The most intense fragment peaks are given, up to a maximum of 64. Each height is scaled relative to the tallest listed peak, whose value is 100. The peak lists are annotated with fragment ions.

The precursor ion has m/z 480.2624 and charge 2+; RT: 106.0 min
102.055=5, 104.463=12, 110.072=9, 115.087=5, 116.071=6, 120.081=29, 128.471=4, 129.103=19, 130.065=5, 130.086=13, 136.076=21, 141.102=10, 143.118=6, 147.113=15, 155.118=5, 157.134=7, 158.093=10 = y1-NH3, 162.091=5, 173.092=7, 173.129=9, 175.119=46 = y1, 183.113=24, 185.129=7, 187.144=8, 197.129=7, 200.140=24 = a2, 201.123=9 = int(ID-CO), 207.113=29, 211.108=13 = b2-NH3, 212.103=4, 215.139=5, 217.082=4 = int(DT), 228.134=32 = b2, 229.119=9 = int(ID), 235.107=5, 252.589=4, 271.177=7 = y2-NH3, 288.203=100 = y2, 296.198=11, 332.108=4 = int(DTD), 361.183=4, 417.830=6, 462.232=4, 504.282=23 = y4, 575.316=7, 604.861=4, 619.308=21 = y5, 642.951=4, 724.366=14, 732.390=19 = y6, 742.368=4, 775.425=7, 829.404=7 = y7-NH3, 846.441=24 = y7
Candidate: INIDTDIR, confident
PTMs: none | Elemental formula: C40H70N12O15 | Cleavages seen: 6 of 7 | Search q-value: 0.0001 | Observed mass: 958.510 Da | Order taken from the database: T5-D6

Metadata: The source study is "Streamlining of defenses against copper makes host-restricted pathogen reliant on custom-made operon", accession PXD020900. Organism of origin: Bordetella bronchiseptica. Sample conditions: material: cells; medium: Stainer-Scholte medium. enzyme=trypsin. Mass spectrometer: Q Exactive.